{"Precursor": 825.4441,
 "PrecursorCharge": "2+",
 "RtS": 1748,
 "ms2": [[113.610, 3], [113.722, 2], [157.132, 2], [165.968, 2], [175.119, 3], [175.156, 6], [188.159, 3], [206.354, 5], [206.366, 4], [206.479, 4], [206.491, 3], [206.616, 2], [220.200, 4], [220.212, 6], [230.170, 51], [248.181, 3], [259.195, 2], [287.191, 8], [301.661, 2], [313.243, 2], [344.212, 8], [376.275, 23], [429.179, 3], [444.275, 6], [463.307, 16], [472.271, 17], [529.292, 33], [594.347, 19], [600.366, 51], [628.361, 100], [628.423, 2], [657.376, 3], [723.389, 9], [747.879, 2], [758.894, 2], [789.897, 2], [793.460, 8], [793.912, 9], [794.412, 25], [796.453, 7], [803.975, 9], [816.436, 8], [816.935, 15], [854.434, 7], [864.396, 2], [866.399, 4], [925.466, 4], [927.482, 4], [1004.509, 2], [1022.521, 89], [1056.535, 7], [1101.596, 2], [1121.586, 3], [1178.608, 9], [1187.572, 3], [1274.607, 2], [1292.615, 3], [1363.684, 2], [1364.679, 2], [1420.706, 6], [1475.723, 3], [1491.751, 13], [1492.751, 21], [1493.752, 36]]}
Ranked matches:
1. (tmt)-GGQGVPAMEMSK(tmt) | confident
Modified residues: a TMT 6/10/11-plex tag on the N-terminus and a TMT 6/10/11-plex tag on K12
Mass error: +3.3 ppm
Explained intensity: 71%
Protein's organism: Oceanidesulfovibrio marinus
Observed mass: 1648.874 Da
Order not fixed by the main ion series: none
Assignments:
| m/z | ion |
|---|---|
| 230.17 | tag ion |
| 259.20 | a1 |
| 287.19 | b1 |
| 344.21 | b2 |
| 376.28 | y1 |
| 429.18 | int(PAME) |
| 444.28 | a3 |
| 463.31 | y2 |
| 472.27 | b3 |
| 529.29 | b4 |
| 594.35 | y3 |
| 600.37 | a5 |
| 628.36 | b5 |
| 723.39 | y4 |
| 796.45 | b7 |
| 816.44 | p-H2O^2+ |
| 816.94 | p-H2O^2+ isotope |
| 854.43 | y5 |
| 925.47 | y6 |
| 927.48 | b8 |
| 1004.51 | y7-H2O |
| 1022.52 | y7 |
| 1056.54 | b9 |
| 1121.59 | y8 |
| 1178.61 | y9 |
| 1187.57 | b10 |
| 1274.61 | b11 |
| 1363.68 | y11 |
| 1364.68 | y11 isotope |

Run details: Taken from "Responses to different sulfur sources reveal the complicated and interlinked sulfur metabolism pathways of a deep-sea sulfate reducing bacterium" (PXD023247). Source organism: Oceanidesulfovibrio marinus. Conditions of this sample: run type: fraction series; strain: CS1; material: cells. Protease used: trypsin. Acquisition details: instrument Q Exactive Plus, fragmentation HCD.